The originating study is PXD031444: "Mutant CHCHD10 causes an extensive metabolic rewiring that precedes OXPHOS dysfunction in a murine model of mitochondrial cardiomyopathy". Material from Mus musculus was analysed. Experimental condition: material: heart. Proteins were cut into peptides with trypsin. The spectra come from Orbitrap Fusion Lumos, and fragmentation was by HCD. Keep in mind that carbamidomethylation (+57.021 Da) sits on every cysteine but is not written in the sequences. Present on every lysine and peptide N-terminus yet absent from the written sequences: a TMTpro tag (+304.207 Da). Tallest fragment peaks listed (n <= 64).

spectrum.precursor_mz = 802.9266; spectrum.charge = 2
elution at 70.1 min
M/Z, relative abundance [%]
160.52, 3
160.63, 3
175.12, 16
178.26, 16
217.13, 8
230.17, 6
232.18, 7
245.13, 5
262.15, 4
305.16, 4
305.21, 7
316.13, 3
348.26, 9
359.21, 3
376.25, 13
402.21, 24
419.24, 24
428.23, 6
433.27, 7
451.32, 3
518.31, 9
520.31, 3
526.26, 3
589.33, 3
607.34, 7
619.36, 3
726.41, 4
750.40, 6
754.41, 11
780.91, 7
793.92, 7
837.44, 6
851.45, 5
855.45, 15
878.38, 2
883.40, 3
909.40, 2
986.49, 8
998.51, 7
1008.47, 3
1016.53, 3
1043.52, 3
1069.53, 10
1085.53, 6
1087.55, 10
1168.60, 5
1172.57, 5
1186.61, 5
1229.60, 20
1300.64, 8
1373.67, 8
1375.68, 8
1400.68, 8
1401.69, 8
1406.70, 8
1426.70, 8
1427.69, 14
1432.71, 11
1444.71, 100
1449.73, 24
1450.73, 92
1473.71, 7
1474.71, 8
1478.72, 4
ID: AGSSFTMTVPFR
P(correct): 99%
Also possible: n/a
PTMs: only the fixed ones; Error: +2.1 ppm; Intensity explained: 38%; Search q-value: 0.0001; Source protein: Titin (Ttn, A2ASS6); Organism: Mus musculus; Order taken from the database: P10-F11
Ion assignments: 175.12 is y1 | 305.16 is y2-NH3 | 305.21 is tag ion | 348.26 is a1 | 376.25 is b1 | 402.21 is y3-NH3 | 419.24 is y3 | 433.27 is b2 | 518.31 is y4 | 520.31 is b3 | 589.33 is b4-H2O | 607.34 is b4 | 619.36 is y5 | 726.41 is a5 | 750.40 is y6 | 754.41 is b5 | 793.92 is precursor-H2O²⁺ | 837.44 is b6-H2O | 851.45 is y7 | 855.45 is b6 | 986.49 is b7 | 998.51 is y8 | 1069.53 is b8-H2O | 1087.55 is b8 | 1168.60 is b9-H2O | 1172.57 is y10 | 1186.61 is b9 | 1229.60 is y11